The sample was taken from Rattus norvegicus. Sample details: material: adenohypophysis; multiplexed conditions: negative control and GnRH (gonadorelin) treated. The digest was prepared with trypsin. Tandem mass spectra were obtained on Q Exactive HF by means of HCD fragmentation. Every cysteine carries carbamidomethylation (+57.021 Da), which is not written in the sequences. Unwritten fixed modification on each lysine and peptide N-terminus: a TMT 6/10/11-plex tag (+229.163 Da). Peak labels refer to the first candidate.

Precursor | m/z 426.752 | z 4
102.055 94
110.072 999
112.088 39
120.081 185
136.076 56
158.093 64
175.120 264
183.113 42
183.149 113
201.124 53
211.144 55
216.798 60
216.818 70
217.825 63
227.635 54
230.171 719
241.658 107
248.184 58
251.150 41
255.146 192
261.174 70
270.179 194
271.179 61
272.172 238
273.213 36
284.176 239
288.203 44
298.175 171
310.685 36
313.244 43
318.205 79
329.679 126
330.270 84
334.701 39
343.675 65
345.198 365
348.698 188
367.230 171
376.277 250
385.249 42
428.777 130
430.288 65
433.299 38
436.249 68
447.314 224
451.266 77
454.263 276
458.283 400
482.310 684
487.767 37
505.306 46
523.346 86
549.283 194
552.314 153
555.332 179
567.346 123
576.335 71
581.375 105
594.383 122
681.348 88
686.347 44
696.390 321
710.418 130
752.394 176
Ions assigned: y1 = 175.120, y2 = 288.203, y3 = 451.266, y4 = 552.314, y6 = 752.394, y7++ = 555.332, b1 = 345.198, b2 = 458.283, b3++ = 298.175, b4+++ = 318.205, y1-NH3 = 158.093, y2-NH3 = 271.179, a2 = 430.288, a3 = 567.346, imm(E) = 102.055, imm(H) = 110.072, imm(R-NH3) = 112.088, imm(Y) = 136.076, cleaved tag = 230.171
Shortlist:
- DLHKAETYLR (confidence 0.99)
Molecular formula: C71[13C]8H128N18[15N]2O21
Share of listed intensity explained: 43%
From protein: Somatotropin (Gh1, P01244)
Measured neutral mass: 1702.979 Da
Stretches of unproven order: A5-E6